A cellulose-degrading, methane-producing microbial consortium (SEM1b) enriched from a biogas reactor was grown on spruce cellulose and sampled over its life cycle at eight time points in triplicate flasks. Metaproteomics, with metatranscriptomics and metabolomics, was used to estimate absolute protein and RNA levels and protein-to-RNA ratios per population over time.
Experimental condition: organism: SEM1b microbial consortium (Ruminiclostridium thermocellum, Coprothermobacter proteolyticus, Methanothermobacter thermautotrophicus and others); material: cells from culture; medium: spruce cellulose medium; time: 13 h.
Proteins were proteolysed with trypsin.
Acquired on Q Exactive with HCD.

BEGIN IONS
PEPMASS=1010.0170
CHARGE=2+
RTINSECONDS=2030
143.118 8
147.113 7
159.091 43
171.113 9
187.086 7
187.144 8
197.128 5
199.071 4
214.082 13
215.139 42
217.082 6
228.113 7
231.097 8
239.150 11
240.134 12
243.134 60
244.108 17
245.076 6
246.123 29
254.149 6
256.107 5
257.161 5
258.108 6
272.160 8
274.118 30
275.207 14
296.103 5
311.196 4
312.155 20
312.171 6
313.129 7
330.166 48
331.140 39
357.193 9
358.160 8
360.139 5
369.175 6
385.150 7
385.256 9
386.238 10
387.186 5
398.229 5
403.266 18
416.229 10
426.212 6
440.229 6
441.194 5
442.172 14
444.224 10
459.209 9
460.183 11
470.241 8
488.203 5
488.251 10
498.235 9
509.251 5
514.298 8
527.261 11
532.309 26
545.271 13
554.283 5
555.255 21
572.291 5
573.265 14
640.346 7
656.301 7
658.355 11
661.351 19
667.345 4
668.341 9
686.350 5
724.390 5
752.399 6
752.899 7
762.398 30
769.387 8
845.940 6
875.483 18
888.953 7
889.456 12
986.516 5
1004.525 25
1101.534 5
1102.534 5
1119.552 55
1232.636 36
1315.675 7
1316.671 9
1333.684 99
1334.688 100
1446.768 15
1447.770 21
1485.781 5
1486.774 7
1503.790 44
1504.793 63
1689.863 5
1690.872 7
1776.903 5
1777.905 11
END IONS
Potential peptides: {"LESWGITIDELTEEQKK": "secure, 99%"}
Mods: none; Calculated monoisotopic mass: 2018.0208 Da; Matched intensity: 86%; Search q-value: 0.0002; Measured neutral mass: 2018.019 Da
Assigned peaks: 1334.688 y11 iso1; 1333.684 y11; 1504.793 y13 iso1; 243.134 b2; 1119.552 y9; 330.166 b3; 1503.790 y13; 159.091 imm W; 215.139 a2; 331.140 int SWG; 1232.636 y10; 762.398 y6; 274.118 int SW; 246.123 int SW-CO; 532.309 y4; 1004.525 y8; 1447.770 y12 iso1; 555.255 b5-H2O; 312.155 b3-H2O; 661.351 y5; 875.483 y7; 403.266 y3; 244.108 int WG; 1446.768 y12; 573.265 b5; 275.207 y2; 545.271 a5; 889.456 y15++ iso1; 460.183 int ESWG; 1777.905 y15 iso1; 658.355 a6; 444.224 int SWGI; 386.238 y3-NH3; 668.341 b6-H2O; 1316.671 y11-H2O iso1; 498.235 b4-H2O; 357.193 int WGI; 459.209 int TIDE; 385.256 y3-H2O; 171.113 int GI; 358.160 int IDE; 231.097 int TE; 272.160 int GIT; 769.387 b7-H2O; 143.118 int GI-CO; 514.298 y4-H2O; 1486.774 y13-NH3; 147.113 y1; 752.899 y13++ iso1; 1315.675 y11-H2O; 888.953 y15++; 313.129 int SWG-H2O; 1690.872 y14 iso1; 245.076 int DE; 752.399 y13++; 217.082 int ES; 254.149 int GIT-H2O; 258.108 int EQ; 257.161 int QK; 360.139 int TEE; 1689.863 y14; 686.350 b6; 1102.534 y9-NH3; 1776.903 y15; 986.516 y8-H2O; 1101.534 y9-H2O; 256.107 int SW-H2O; 1485.781 y13-H2O; 199.071 int ES-H2O; 667.345 y11++